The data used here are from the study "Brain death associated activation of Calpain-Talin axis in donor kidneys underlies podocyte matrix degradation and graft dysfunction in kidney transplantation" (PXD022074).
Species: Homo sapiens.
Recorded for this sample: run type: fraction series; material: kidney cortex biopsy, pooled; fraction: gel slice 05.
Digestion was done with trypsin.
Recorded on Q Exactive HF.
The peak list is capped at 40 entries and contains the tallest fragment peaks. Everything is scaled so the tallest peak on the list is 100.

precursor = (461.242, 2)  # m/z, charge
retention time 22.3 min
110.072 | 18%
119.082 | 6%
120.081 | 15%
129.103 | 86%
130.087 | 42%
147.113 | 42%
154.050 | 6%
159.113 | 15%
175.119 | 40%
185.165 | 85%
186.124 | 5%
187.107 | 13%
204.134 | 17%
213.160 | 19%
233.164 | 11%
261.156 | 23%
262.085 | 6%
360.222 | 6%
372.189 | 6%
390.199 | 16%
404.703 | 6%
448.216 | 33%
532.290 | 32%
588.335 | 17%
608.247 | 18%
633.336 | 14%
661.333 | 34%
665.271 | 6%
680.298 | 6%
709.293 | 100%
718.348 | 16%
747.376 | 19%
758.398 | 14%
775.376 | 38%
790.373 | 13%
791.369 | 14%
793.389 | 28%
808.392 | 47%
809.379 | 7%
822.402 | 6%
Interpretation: IFRDEGGK
Confidence in the match: 0.99
Other possibilities: none
Elemental formula: C40H64N12O13
Share of listed intensity explained: 54%
Cleavages seen: 6 of 7
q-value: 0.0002
Organism: Homo sapiens
Observed mass: 920.469 Da
Fragment assignments: 147.113 is y(1); 204.134 is y(2); 390.199 is y(4); 808.392 is y(7); 404.703 is y(7)++; 261.156 is b(2); 532.290 is b(4); 661.333 is b(5); 718.348 is b(6); 775.376 is b(7); 129.103 is y(1)-H2O; 130.087 is y(1)-NH3; 186.124 is y(2)-H2O; 187.107 is y(2)-NH3; 372.189 is y(4)-H2O; 790.373 is y(7)-H2O; 791.369 is y(7)-NH3; 233.164 is a(2); 633.336 is a(5); 747.376 is a(7); 120.081 is imm. F